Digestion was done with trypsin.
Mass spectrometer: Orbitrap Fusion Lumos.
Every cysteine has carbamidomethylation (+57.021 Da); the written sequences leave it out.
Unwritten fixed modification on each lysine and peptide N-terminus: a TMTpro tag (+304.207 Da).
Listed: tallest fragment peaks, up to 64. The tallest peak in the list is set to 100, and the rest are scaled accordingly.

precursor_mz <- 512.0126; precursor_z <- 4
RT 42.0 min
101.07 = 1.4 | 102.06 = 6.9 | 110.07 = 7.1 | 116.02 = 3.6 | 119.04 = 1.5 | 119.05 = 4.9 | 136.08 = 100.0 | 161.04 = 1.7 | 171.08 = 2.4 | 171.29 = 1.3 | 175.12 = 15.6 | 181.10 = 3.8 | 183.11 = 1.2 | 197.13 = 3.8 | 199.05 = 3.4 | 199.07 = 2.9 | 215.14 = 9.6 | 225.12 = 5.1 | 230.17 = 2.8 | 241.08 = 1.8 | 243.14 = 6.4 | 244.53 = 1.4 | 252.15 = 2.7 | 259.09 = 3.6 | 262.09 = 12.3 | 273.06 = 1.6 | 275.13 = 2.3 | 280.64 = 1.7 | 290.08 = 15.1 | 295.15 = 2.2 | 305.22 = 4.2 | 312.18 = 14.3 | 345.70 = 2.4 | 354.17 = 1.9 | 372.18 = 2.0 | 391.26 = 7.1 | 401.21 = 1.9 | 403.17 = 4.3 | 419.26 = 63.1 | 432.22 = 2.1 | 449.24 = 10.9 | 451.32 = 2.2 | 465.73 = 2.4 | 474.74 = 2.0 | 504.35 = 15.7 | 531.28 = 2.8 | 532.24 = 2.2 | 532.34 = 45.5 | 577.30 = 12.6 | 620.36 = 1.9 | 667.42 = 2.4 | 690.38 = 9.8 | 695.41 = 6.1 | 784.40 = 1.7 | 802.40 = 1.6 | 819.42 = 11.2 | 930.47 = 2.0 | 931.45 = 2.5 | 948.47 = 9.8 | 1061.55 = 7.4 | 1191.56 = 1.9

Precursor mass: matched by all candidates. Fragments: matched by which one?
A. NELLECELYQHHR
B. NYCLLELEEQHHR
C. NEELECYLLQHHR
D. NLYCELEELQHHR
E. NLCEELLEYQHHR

NLYCELEELQHHR, candidate D.

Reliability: 99%
Annotated peaks:
101.07	imm. Q
102.06	imm. E
110.07	imm. H
136.08	imm. Y
175.12	y1+
215.14	int(EL-CO)
225.12	y3++
241.08	int(EE-H2O)
243.14	int(EL)
259.09	int(EE)
262.09	int(CE-CO)
275.13	int(HH)
280.64	y4-NH3++
290.08	int(CE)
295.15	y2-NH3+
305.22	tag ion
312.18	y2+
345.70	y5++
354.17	int(ELE-H2O)
372.18	int(ELE)
391.26	a1+
401.21	y6-H2O++
419.26	b1+
432.22	y3-NH3+
449.24	y3+
465.73	y7-H2O++
474.74	y7++
504.35	a2+
531.28	y8++
532.34	b2+
577.30	y4+
667.42	a3+
690.38	y5+
695.41	b3+
802.40	y6-NH3+
819.42	y6+
930.47	y7-H2O+
931.45	y7-NH3+
948.47	y7+
1061.55	y8+